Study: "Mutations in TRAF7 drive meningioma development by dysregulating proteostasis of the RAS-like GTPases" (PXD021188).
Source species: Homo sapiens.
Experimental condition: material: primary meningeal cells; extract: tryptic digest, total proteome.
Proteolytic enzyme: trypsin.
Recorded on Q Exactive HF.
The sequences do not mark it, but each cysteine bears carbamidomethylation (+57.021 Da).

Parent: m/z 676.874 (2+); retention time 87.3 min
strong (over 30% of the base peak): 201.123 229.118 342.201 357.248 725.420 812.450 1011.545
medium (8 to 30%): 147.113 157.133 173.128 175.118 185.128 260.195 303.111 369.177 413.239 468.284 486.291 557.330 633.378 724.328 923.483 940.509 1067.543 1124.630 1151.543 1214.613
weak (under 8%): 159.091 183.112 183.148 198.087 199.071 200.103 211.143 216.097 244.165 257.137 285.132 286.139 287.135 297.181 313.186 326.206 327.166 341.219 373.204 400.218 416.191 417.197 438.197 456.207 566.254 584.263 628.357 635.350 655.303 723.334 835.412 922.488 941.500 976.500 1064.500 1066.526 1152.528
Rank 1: DILAQSPAAEPLK (prob. 99%)
Modified residues: none | Formula: C60H101N15O20 | Theoretical neutral mass: 1351.7347 Da | Share of listed intensity explained: 72% | Bond coverage: 10 of 12 | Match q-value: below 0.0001 | Organism: Homo sapiens | Precursor neutral mass: 1351.733 Da
Peak annotations: a(2) 201.123; b(2) 229.118; y(3) 357.248; y(7) 725.420; y(8) 812.450; y(10) 1011.545; b(3) 342.201; y(9)-NH3 923.483; y(9) 940.509; y(1) 147.113; y(11) 1124.630; internal LA 185.128; internal PAAE 369.177; b(4) 413.239; y(4) 486.291; y(2) 260.195; y(4)-H2O 468.284; y(5) 557.330; internal LA-CO 157.133; internal QS 216.097; internal AQS 287.135; internal LAQ 313.186; internal AQ 200.103; internal PL-CO 183.148; internal QS-H2O 198.087; internal PL 211.143; internal LAQS 400.218; internal SPAA 327.166